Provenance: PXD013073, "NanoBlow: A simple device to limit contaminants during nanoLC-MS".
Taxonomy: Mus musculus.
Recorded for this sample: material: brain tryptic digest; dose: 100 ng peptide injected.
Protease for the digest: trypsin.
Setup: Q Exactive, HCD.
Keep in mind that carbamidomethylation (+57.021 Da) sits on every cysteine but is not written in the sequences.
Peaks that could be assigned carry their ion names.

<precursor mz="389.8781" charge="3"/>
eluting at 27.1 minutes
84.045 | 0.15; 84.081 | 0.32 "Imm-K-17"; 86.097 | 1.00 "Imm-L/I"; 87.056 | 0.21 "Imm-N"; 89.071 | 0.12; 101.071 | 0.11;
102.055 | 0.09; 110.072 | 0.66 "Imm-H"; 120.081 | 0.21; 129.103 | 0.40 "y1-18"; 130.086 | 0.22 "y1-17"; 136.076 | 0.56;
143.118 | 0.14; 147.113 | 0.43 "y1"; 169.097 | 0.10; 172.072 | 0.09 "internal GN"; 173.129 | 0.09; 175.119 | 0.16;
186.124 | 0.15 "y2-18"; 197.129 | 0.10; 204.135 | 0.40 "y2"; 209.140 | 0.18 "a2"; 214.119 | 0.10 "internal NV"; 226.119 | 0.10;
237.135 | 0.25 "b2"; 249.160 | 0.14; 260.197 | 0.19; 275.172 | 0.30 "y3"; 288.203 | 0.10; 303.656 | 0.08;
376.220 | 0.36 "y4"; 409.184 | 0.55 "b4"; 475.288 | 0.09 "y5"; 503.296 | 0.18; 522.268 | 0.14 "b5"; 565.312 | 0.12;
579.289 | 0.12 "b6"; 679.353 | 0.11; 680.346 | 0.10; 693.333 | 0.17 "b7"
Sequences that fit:
- HVGDLGNVTAGK, probability 99%
Modifications: none; Molecular formula: C49H82N16O17; Precursor error: +6.9 ppm; Matched intensity: 67%; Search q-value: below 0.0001; Source protein: Superoxide dismutase [Cu-Zn] (Sod1, P08228); Taxon: Mus musculus; Order not fixed by the main ion series: H1-V2, G3-D4